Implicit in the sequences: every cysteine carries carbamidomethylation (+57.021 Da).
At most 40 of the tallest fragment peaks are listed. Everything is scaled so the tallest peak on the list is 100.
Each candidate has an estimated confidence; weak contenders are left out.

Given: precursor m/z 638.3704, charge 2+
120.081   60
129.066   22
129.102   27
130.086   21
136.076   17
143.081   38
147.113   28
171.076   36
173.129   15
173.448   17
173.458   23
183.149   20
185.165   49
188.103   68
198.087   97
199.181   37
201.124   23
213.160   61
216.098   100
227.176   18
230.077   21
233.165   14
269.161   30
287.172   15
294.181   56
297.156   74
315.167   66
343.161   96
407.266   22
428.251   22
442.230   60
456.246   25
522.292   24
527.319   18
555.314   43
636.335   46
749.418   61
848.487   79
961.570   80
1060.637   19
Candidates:
  NTVIVLNDIFK [99%]
Calculated mass: 1274.7234 Da
Explained intensity: 81%
Cleavages seen: 9 of 10
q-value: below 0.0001
Protein match: Phospholipase, patatin family (HMPREF0397_1968, D5RFI3)
Protein positions: 377-387
Protein's organism: Fusobacterium nucleatum
Measured neutral mass: 1274.726 Da
Peak identities:
120.081   60 "F immonium"
129.066   22 "?"
129.102   27 "y1-H2O"
130.086   21 "y1-NH3"
136.076   17 "?"
143.081   38 "?"
147.113   28 "y1"
171.076   36 "?"
173.129   15 "internal-TV-CO"
173.448   17 "?"
173.458   23 "?"
183.149   20 "?"
185.165   49 "internal-VI-CO"
188.103   68 "a2"
198.087   97 "b2-H2O"
199.181   37 "?"
201.124   23 "internal-TV"
213.160   61 "internal-VI"
216.098   100 "b2"
227.176   18 "?"
230.077   21 "internal-ND"
233.165   14 "?"
269.161   30 "?"
287.172   15 "a3"
294.181   56 "y2"
297.156   74 "b3-H2O"
315.167   66 "b3"
343.161   96 "internal-LND"
407.266   22 "y3"
428.251   22 "b4"
442.230   60 "internal-VLND"
456.246   25 "internal-LNDI"
522.292   24 "y4"
527.319   18 "b5"
555.314   43 "?"
636.335   46 "y5"
749.418   61 "y6"
848.487   79 "y7"
961.570   80 "y8"
1060.637   19 "y9"

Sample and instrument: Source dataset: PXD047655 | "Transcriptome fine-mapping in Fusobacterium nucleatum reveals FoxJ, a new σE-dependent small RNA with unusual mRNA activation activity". Source organism: Fusobacterium nucleatum subsp. nucleatum ATCC 23726. Recorded for this sample: strain: ATCC 23726; material: cells; genome: NZ_CP028109.1. Cleaved with trypsin. Data were collected with HCD fragmentation on Orbitrap Fusion.